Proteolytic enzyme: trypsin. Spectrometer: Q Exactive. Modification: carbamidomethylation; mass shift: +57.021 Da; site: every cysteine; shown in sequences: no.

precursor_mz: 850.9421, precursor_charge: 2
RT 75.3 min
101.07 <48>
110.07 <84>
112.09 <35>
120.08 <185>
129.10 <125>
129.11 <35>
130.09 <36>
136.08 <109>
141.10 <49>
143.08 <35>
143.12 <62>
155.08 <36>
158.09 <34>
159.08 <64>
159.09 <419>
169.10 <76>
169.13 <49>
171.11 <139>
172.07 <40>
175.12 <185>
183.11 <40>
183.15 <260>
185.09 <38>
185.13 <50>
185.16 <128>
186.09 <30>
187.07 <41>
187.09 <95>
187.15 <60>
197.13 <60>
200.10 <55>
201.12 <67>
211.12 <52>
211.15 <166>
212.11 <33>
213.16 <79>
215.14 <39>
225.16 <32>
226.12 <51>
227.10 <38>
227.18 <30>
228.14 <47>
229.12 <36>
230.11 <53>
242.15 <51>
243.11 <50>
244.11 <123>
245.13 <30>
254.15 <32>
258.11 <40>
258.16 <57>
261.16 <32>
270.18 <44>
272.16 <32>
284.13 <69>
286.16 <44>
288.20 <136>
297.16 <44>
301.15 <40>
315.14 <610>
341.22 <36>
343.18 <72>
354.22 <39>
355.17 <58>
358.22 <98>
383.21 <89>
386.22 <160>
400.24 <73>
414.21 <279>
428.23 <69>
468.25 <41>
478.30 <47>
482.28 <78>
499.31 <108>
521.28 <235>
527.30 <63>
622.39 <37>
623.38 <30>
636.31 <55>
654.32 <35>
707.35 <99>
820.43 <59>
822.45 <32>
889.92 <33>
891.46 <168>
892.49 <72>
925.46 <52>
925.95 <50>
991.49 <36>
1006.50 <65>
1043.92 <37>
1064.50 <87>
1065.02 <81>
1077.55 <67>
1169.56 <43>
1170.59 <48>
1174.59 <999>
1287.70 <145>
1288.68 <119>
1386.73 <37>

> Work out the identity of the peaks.
175.12 y1 +R | 521.28 y5 | 636.31 y6 +D | 707.35 y7 +A | 820.43 y8 +I | 891.46 y9 +A | 1006.50 y10 +D | 1077.55 y11 +A | 1174.59 y12 +P | 1386.73 y14 +VL | 315.14 b3 +AGW | 414.21 b4 +V | 527.30 b5 +L | 158.09 y1-NH3 | 101.07 a2 | 141.10 internal-PA-CO | 143.08 internal-AA | 169.10 internal-PA | 185.13 internal-AI | 185.16 internal-VL-CO | 187.07 internal-AD | 200.10 internal-AAG | 211.15 internal-LP | 213.16 internal-VL | 258.11 internal-ADA | 343.18 internal-GWV | 112.09 imm. R-NH3 | 120.08 imm. F | 129.11 imm. R | 159.09 imm. W

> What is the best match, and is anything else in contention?
AGWVLPADAIADFAAGR
How sure: 99%

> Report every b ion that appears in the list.
b3, b4 and b5.

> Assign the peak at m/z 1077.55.
m/z 1077.55 = y11; the last 11 residues (ADAIADFAAGR), charge 1+.

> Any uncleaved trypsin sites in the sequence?
The peptide contains none.

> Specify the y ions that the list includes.
y1, y5, y6, y7, y8, y9, y10, y11, y12 and y14.